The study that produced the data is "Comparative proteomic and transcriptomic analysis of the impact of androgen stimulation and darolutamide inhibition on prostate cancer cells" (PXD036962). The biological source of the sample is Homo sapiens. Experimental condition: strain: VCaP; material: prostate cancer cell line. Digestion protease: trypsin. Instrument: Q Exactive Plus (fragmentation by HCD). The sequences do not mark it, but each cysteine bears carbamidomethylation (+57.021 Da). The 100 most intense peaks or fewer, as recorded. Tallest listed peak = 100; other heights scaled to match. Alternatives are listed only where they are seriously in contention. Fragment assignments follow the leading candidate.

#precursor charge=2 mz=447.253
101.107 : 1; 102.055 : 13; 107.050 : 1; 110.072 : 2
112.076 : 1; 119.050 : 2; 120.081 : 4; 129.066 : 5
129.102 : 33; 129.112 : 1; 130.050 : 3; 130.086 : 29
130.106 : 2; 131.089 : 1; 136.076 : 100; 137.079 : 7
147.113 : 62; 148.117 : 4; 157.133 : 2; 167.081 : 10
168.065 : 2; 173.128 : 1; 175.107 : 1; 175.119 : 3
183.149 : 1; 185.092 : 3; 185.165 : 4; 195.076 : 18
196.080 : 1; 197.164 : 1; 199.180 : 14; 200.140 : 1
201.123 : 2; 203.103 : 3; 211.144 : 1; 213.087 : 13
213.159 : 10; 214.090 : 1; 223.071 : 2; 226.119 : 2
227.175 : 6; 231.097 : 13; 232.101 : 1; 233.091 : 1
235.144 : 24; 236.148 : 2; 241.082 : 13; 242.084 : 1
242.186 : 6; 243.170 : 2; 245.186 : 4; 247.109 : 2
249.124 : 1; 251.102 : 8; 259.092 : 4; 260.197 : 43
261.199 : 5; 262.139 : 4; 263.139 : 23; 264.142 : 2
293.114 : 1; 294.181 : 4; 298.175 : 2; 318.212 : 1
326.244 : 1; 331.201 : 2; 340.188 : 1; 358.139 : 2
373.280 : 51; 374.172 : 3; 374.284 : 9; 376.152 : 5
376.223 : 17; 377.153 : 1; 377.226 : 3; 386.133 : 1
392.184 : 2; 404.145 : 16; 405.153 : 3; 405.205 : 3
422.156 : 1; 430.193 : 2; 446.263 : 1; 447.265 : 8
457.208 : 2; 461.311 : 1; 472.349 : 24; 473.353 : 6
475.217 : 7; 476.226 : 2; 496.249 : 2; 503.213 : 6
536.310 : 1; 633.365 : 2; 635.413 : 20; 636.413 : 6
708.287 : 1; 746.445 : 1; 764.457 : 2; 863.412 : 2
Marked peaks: imm(Y) = 136.076; y1 = 147.113; y3 = 373.280; y2 = 260.197; y1-H2O = 129.102; y1-NH3 = 130.086; int. YV-CO = 235.144; y4 = 472.349; int. YV = 263.139; y5 = 635.413; int. YVL = 376.223; b3-H2O = 404.145; int. LL-CO = 199.180; a2 = 231.097; b2-H2O = 241.082; a1 = 102.055; int. VL = 213.159; y3+i = 374.284; imm(Y)+i = 137.079; y4+i = 473.353; y2-H2O = 242.186; int. LL = 227.175; y5+i = 636.413; b4-H2O = 503.213; y2+i = 261.199; b2 = 259.092; y1+i = 148.117; int. VL-CO = 185.165; int. YVL+i = 377.226; int. EYV-H2O = 374.172; int. YV-CO+i = 236.148; y6 = 764.457; int. EYV = 392.184; int. YV+i = 264.142; y2-NH3 = 243.170; b3 = 422.156; int. EY = 293.114; y1-NH3+i = 131.089; b2-H2O+i = 242.084; int. VLL = 326.244; a2+i = 232.101; imm(K) = 101.107; y6-H2O = 746.445; y5²⁺ = 318.212
Peptide call: EEYVLLK
Est. probability: 99%
Mods: none
Monoisotopic mass: 892.4906 Da
Intensity explained: 78%
Backbone bonds with an ion: 6 of 6
Measured neutral mass: 892.491 Da
Stretches of unproven order: none